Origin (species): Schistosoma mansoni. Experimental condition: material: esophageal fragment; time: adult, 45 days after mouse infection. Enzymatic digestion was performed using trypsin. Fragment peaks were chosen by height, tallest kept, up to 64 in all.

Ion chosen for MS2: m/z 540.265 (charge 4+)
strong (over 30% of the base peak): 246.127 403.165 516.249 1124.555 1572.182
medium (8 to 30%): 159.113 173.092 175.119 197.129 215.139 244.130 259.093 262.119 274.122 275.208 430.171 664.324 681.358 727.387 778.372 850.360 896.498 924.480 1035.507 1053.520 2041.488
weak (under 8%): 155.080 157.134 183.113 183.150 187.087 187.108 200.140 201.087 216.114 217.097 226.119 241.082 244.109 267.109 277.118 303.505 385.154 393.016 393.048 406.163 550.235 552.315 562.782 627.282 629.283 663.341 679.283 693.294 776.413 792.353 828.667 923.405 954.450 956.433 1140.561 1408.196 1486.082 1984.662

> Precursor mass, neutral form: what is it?
In daltons, 2157.031, from (m/z − 1.00728) × 4.

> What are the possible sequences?
1) C[Carbamidomethyl]IELFEEIAEDKENYKK, 0.99

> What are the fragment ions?
y2 275.208, y4 552.315, y5 681.358, y7 924.480, y8 1053.520, y9 1124.555, y9^2+ 562.782, b2 274.122, b3 403.165, b4 516.249, b6 792.353, y5-H2O 663.341, y5-NH3 664.324, y8-H2O 1035.507, b3-H2O 385.154, a2 246.127, internal AE-CO 173.092, internal AE 201.087, internal EE-H2O 241.082, internal DK 244.130, internal EE 259.093, internal FE 277.118, internal FEE 406.163

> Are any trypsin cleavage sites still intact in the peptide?
2 altogether: after K12 and K16.